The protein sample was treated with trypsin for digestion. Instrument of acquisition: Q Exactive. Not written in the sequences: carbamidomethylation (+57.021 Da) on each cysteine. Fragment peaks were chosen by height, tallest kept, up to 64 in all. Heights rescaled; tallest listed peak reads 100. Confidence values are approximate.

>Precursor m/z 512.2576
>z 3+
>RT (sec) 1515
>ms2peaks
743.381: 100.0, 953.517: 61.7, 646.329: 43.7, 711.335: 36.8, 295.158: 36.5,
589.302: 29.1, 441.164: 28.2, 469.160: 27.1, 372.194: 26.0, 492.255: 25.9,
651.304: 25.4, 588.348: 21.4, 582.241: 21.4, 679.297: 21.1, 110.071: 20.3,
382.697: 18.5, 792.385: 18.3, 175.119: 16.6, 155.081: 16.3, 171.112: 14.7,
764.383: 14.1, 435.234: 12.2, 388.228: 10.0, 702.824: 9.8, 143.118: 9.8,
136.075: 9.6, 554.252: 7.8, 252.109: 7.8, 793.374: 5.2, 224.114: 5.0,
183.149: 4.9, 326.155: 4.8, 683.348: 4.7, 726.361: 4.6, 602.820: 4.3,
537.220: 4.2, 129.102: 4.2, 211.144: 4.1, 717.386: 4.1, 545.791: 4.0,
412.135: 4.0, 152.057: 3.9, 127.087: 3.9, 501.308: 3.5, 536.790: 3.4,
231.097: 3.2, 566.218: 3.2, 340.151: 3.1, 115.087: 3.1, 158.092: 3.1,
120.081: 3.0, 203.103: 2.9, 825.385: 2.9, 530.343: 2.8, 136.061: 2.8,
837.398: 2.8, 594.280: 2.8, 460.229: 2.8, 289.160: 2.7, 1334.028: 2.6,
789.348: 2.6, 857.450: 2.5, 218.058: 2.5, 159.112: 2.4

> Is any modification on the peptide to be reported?
The answer is no.

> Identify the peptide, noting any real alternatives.
IGCNHPLPGPGPYR
Chance of being right: 99%

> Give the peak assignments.
imm H 110.071, int(PG-CO) 127.087, imm Y 136.075, a2 143.118, int(PG) 155.081, y1-NH3 158.092, b2 171.112, y1 175.119, int(PL-CO) 183.149, int(PL) 211.144, int(GC) 218.058, int(NH-CO) 224.114, int(NH) 252.109, y5^2 295.158, b6^2 340.151, y7^2 372.194, y3 435.234, int(GCNH) 469.160, y4 492.255, y10^2 545.791, a5 554.252, b5 582.241, y5 589.302, y6 646.329, a6 651.304, b6 679.297, y13-NH3^2 702.824, y13^2 711.335, y7-NH3 726.361, y7 743.381, a7 764.383, b7 792.385, y9 953.517

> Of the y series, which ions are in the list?
y1, y3, y4, y5, y6, y7, y9, y10 and y13.

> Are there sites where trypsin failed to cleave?
Missed cleavages: none.